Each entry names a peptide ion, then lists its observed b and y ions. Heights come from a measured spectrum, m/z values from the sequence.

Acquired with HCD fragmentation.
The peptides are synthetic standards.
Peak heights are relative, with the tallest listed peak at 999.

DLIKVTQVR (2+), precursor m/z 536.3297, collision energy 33
175.119	70	y1
229.118	430	b2
274.187	20	y2
342.202	70	b3
365.732	330	y6++
402.246	40	y3
422.274	220	y7++
470.297	20	b4
478.816	80	y8++
503.294	470	y4
569.366	80	b5
602.362	939	y5
670.413	20	b6
730.457	999	y6
843.541	240	y7

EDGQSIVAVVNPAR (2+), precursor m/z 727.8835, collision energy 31
175.119	100	y1
245.077	30	b2
343.209	110	y3
430.157	60	b4
457.252	170	y4
517.189	50	b5
556.320	260	y5
630.273	40	b6
655.389	280	y6
726.426	739	y7
729.341	20	b7
825.494	999	y8
938.578	250	y9
1025.610	400	y10

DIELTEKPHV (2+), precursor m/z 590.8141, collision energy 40
118.086	210	y1
229.118	929	b2
255.145	390	y2
352.198	999	y3
355.695	40	y6++
358.161	330	b3
412.237	20	y7++
480.293	120	y4
609.336	80	y5
710.383	170	y6
823.467	80	y7
952.510	50	y8

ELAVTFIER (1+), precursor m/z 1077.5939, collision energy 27
175.119	999	y1
304.162	80	y2
314.171	130	b3
417.246	80	y3
514.287	130	b5
661.356	190	b6
774.440	150	b7
948.551	450	y8

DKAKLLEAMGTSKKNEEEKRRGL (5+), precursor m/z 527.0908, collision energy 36
132.102	80	y1
244.129	150	b2
278.676	110	b5++
315.166	140	b3
315.214	689	y5++
334.188	10	b9+++
335.218	100	b6++
345.224	30	y3
379.735	130	y6++
399.740	50	b7++
420.234	100	y10+++
435.258	80	b8++
443.261	110	b4
444.257	170	y7++
462.932	80	y11+++
491.943	160	y12+++
500.778	20	b9++
501.285	130	b14+++
508.778	70	y8++
525.625	150	y13+++
529.289	10	b10++
539.299	150	b15+++
544.632	999	y14+++
556.345	160	b5
565.799	490	y9++
582.314	120	b16+++
588.312	729	y15+++
611.992	629	y16+++
625.328	20	b17+++
629.847	490	y10++
655.006	300	y17+++
687.376	30	b13++
692.700	140	y18+++
693.894	120	y11++
730.395	90	y19+++
737.410	220	y12++
787.934	90	y13++
798.472	30	b7
808.445	60	b15++
816.445	460	y14++
869.509	50	b8
881.965	140	y15++
917.484	100	y16++
982.005	70	y17++
1038.547	10	y18++

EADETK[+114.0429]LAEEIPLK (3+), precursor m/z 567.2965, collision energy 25
147.113	80	y1
201.087	130	b2
260.197	30	y2
316.114	20	b3
357.250	609	y3
364.713	30	y6++
394.675	10	b6++
400.232	140	y7++
445.157	30	b4
451.217	20	b7++
456.774	80	y8++
470.334	170	y4
486.735	30	b8++
546.204	30	b5
577.843	120	y9++
599.376	340	y5
615.778	10	b10++
628.366	160	y10++
692.888	40	y11++
728.419	999	y6
750.401	190	y12++
785.920	50	y13++
788.342	40	b6
799.456	919	y7
901.426	40	b7
912.540	250	y8
972.463	10	b8
1230.548	10	b10

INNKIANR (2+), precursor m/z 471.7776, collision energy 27
175.119	375	y1
228.134	250	b2
358.214	375	y6++
360.199	500	y3
415.236	999	y7++
473.283	874	y4
601.378	375	y5
715.421	624	y6
829.464	125	y7

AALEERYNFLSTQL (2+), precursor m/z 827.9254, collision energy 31
132.102	80	y1
143.081	140	b2
256.166	140	b3
260.160	529	y2
361.208	260	y3
385.208	70	b4
448.240	110	y4
474.233	170	b8++
547.767	390	b9++
561.324	30	y5
604.309	90	b10++
647.825	50	b11++
670.352	140	b6
708.393	20	y6
833.415	110	b7
947.458	450	b8
1094.526	789	b9
1141.600	30	y9
1207.611	999	b10
1270.643	70	y10
1294.643	370	b11
1395.690	230	b12
1399.685	50	y11

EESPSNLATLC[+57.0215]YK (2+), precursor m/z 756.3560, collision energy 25
147.113	50	y1
259.092	160	b2
310.176	110	y2
346.124	110	b3
470.207	260	y3
583.291	200	y4
583.797	999	y10++
627.313	589	y11++
684.339	300	y5
755.376	679	y6
757.336	40	b7
868.460	310	y7
982.503	200	y8
1069.535	160	y9
1166.587	659	y10
1253.620	250	y11

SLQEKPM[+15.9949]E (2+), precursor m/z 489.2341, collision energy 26
148.060	60	y1
201.123	480	b2
295.096	10	y2
329.182	80	b3
389.176	440	y6++
392.149	270	y3
445.718	100	y7++
458.225	30	b4
520.244	160	y4
649.286	539	y5
777.345	999	y6
830.408	30	b7